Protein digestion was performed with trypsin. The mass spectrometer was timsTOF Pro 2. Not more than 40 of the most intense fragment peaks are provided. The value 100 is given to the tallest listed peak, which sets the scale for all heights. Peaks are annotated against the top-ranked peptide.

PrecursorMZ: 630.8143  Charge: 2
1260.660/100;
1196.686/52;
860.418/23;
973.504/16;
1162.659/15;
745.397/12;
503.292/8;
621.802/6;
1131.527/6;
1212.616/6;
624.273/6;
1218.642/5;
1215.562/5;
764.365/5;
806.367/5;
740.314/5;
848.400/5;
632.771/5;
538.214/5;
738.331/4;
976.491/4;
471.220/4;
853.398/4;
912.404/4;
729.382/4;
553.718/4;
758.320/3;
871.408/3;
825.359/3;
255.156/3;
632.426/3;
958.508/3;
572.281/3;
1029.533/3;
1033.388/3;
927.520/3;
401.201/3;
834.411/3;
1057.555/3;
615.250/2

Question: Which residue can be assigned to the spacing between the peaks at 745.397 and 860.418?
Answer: Gap of 115.021 observed, consistent with residue mass 115.027 for aspartate (D).

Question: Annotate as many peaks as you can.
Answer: [(860.418, "y7"), (973.504, "y8"), (745.397, "y6"), (503.292, "y4"), (621.802, "p-H2O++"), (740.314, "b7-H2O"), (471.220, "internal LDNQ"), (853.398, "b8-H2O"), (758.320, "b7"), (871.408, "b8"), (401.201, "b4")]

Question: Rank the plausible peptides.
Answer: AN[Deamidated]TLDNQLTNR
How sure: 95%

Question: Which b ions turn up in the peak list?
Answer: b4, b7 and b8.

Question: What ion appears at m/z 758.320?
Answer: The peak at m/z 758.320 comes from b7, that is, the first 7 residues (ANTLDNQ), charge 1+.